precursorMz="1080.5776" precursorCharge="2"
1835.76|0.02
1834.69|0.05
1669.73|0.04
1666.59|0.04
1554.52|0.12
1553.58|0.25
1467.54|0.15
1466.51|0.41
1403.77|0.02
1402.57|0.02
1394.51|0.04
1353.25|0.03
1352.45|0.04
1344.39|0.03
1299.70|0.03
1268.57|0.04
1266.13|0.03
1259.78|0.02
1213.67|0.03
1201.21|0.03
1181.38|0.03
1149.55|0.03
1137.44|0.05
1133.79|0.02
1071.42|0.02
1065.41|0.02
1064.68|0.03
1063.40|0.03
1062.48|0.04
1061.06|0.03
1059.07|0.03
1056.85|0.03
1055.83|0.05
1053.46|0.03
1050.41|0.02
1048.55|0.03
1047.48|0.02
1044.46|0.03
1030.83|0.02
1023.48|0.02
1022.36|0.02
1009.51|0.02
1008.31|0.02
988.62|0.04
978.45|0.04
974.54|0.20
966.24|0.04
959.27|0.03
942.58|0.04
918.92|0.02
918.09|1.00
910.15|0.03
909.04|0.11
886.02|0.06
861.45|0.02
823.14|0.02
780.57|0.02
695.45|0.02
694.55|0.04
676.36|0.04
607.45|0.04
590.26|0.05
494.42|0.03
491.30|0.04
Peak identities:
* 491.30 = y4
* 590.26 = y5
* 861.45 = y8
* 1008.31 = y9
* 1137.44 = y10
* 1268.57 = y11
* 1466.51 = y13
* 1553.58 = y14
* 1666.59 = y15
* 1834.69 = y17
* 918.09 = y17²⁺
* 974.54 = y18²⁺
* 494.42 = b5
* 607.45 = b6
* 1299.70 = b12
* 1669.73 = b16
* 1352.45 = y12-NH3
* 909.04 = y17-H2O²⁺
* 676.36 = b7-H2O
* 1071.42 = p-H2O²⁺
* 1467.54 = y13 isotope
* 1554.52 = y14 isotope
* 1835.76 = y17 isotope
Proposed peptide: VLLPALSPTMEM(ox)GTIVSWAK (prob. 0.98)
PTMs: oxidation on M12; Cleavages seen: 11 of 19; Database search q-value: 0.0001; From protein: Acetyltransferase component of pyruvate dehydrogenase complex (BEMITA_LOCUS8955, A0A7S5HG19); Protein positions: 79-98; Measured neutral mass: 2159.141 Da; Residues the ladder does not order: V1-L2, P4-A5, P8-T9, G13-I15, S17-K20

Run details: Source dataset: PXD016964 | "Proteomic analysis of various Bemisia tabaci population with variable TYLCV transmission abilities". Species sampled: Bemisia tabaci. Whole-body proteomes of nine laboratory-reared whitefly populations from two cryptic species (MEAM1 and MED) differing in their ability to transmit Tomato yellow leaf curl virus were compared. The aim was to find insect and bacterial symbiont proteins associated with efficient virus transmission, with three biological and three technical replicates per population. The protease used was trypsin. Recorded on LTQ Orbitrap Velos. Low-resolution MS/MS; allow 0.5 m/z on fragment masses.